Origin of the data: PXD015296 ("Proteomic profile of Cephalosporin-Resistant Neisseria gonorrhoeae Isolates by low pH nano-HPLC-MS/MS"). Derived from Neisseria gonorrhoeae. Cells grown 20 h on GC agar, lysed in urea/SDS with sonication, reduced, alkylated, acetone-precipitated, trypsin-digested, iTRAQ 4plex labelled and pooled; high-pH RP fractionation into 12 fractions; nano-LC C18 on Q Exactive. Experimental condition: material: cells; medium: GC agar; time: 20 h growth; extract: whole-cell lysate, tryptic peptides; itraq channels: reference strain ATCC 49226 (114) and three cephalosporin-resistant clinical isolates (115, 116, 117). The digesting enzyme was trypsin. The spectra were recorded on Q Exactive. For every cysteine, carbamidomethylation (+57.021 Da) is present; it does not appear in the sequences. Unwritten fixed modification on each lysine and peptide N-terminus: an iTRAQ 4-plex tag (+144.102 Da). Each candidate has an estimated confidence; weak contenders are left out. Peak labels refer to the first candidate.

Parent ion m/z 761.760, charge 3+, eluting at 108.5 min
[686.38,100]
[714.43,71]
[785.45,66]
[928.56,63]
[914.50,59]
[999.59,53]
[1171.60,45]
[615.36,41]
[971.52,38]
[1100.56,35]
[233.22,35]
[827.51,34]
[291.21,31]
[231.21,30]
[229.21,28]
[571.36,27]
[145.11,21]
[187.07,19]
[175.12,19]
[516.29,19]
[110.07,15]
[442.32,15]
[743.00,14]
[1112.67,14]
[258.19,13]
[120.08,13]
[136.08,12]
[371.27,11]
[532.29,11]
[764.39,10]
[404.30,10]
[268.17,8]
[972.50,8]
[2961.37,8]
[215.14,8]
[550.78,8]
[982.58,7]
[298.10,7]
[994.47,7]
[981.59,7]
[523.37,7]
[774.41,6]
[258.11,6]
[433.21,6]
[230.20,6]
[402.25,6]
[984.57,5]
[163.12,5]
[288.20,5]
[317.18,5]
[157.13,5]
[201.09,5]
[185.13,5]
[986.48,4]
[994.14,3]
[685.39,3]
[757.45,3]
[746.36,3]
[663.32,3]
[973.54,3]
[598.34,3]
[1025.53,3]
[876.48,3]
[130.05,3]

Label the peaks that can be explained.
175.12 -> y1, 288.20 -> y2, 402.25 -> y3, 516.29 -> y4, 615.36 -> y5, 714.43 -> y6, 827.51 -> y7, 928.56 -> y8, 999.59 -> y9, 1112.67 -> y10, 685.39 -> y13²⁺, 258.19 -> b1, 371.27 -> b2, 442.32 -> b3, 571.36 -> b4, 686.38 -> b5, 785.45 -> b6, 914.50 -> b7, 971.52 -> b8, 1100.56 -> b9, 1171.60 -> b10, 598.34 -> y5-NH3, 981.59 -> y9-H2O, 982.58 -> y9-NH3, 230.20 -> a1, 757.45 -> a6, 157.13 -> internal IA-CO, 185.13 -> internal IA, 187.07 -> internal EG, 201.09 -> internal AE, 215.14 -> internal TL, 258.11 -> internal GEA, 145.11 -> tag ion

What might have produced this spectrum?
IIAEDVEGEALATLVVNNIR, probability 99%

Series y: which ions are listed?
y1, y2, y3, y4, y5, y6, y7, y8, y9, y10 and y13.

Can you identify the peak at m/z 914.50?
Ion b7 is the peak at m/z 914.50: the first 7 residues (IIAEDVE), charge 1+.

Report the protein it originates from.
Chaperonin GroEL (groEL, P29842), residues 249 to 268 (not unique: other genes encoding it, 2).